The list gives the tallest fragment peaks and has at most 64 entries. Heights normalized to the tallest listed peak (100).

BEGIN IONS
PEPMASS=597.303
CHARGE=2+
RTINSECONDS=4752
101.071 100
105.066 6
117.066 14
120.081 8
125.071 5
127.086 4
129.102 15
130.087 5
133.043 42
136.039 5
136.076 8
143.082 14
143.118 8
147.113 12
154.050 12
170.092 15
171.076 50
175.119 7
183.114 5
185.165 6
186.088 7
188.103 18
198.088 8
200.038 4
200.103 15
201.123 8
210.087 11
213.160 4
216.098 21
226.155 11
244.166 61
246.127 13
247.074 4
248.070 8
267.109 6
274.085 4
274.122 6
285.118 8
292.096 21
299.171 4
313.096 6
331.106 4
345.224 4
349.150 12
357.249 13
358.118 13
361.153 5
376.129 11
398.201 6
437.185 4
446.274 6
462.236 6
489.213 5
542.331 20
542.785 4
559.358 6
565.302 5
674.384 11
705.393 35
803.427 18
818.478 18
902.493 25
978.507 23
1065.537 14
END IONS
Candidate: [Carbamidomethyl]-ASC[Carbamidomethyl]LYGQLPK
Certainty: strong, 85%
Matched intensity: 61%; Backbone bonds with an ion: 8 of 9; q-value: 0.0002; From protein: Glutathione S-transferase P (GSTP1, P09211); Position in protein: 46-55; Precursor neutral mass: 1192.591 Da; Order taken from the database: G6-Q7
Fragment assignments: [(147.113, "y1 +K"), (244.166, "y2 +P"), (357.249, "y3 +L"), (542.331, "y5 +GQ"), (705.393, "y6 +Y"), (818.478, "y7 +L"), (978.507, "y8 +C[Carbamidomethyl]"), (1065.537, "y9 +S"), (216.098, "b2 +[Carbamidomethyl]-AS"), (376.129, "b3 +C[Carbamidomethyl]"), (489.213, "b4 +L"), (129.102, "y1-H2O"), (130.087, "y1-NH3"), (226.155, "y2-H2O"), (198.088, "b2-H2O"), (358.118, "b3-H2O"), (101.071, "a1"), (188.103, "a2"), (186.088, "GQ internal"), (246.127, "C[Carbamidomethyl]L-CO internal"), (248.070, "SC[Carbamidomethyl] internal"), (274.122, "C[Carbamidomethyl]L internal"), (299.171, "GQL internal"), (349.150, "YGQ internal"), (361.153, "SC[Carbamidomethyl]L internal"), (437.185, "C[Carbamidomethyl]LY internal"), (462.236, "LYGQ internal"), (133.043, "imm C(cam)"), (136.076, "imm Y")]

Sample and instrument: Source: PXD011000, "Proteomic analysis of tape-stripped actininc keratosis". Origin (species): Homo sapiens. Recorded for this sample: material: skin stratum corneum (tape strip); clinical group: actinic keratosis lesion. Digest: trypsin. Mass spectrometer: Q Exactive. Fragmentation method: HCD.